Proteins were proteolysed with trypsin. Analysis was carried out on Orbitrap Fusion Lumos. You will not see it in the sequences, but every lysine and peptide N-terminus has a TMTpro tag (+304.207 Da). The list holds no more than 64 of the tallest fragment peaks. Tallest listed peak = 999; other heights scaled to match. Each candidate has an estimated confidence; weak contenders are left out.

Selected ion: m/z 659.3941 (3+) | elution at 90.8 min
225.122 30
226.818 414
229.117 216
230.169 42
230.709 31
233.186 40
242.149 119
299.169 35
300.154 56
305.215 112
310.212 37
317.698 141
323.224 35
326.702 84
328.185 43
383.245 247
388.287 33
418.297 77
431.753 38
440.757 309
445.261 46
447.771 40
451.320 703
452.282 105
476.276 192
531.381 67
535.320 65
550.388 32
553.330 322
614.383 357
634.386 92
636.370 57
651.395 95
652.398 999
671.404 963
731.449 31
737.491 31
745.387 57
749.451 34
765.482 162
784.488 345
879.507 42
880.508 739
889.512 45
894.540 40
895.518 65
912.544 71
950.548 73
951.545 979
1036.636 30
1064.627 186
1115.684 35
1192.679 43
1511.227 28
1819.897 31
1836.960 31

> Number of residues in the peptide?
Length: 12 residues.

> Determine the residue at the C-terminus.
That is lysine (K).

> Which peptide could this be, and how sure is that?
FTVLDALQLGYK
How sure: 99%

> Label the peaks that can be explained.
652.398 is b3, 951.545 is b6, 671.404 is y3, 880.508 is b5, 451.320 is y1, 614.383 is y2, 784.488 is y4, 553.330 is b2, 229.117 is int LD, 1064.627 is b7, 765.482 is b4, 242.149 is int LQ, 305.215 is whole tag, 452.282 is b1, 634.386 is b3-H2O, 912.544 is y5, 895.518 is y5-NH3, 535.320 is b2-H2O, 300.154 is int LDA, 328.185 is int VLD, 1192.679 is b8, 299.169 is int QLG, 737.491 is a4, 1036.636 is a7

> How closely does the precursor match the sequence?
The calculated value is m/z 659.3953, and the resulting error is -1.8 ppm.

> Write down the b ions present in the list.
b1, b2, b3, b4, b5, b6, b7 and b8.

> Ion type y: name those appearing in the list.
y1, y2, y3, y4 and y5.

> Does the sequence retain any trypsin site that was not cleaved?
The peptide contains none.